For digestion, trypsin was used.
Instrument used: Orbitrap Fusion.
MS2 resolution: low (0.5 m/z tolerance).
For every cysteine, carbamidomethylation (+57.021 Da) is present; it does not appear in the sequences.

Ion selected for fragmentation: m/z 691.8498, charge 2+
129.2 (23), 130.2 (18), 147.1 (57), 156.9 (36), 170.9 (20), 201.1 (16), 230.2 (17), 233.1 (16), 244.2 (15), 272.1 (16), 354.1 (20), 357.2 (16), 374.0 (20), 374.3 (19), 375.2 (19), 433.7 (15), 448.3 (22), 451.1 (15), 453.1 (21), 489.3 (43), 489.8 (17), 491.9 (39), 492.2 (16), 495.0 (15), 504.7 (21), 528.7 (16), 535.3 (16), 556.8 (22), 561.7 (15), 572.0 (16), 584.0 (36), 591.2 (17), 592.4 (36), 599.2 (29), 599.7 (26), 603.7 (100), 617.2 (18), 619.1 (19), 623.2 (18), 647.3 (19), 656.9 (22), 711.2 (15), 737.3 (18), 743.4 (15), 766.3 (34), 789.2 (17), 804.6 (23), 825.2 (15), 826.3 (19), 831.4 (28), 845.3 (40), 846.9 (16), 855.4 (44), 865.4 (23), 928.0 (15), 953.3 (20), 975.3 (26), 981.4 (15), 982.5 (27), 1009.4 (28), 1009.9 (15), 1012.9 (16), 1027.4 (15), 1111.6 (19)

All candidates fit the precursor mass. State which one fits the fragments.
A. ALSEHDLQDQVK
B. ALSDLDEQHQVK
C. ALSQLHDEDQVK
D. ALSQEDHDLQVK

Pick A, ALSEHDLQDQVK.

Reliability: very high, 99%
Labelled peaks:
m/z 147.1: y1
m/z 374.0: y3
m/z 489.3: y4
m/z 617.2: y5
m/z 845.3: y7
m/z 982.5: y8
m/z 491.9: y8^2+
m/z 1111.6: y9
m/z 599.7: y10^2+
m/z 272.1: b3
m/z 766.3: b7
m/z 1009.4: b9
m/z 599.2: y5-H2O
m/z 156.9: a2
m/z 244.2: a3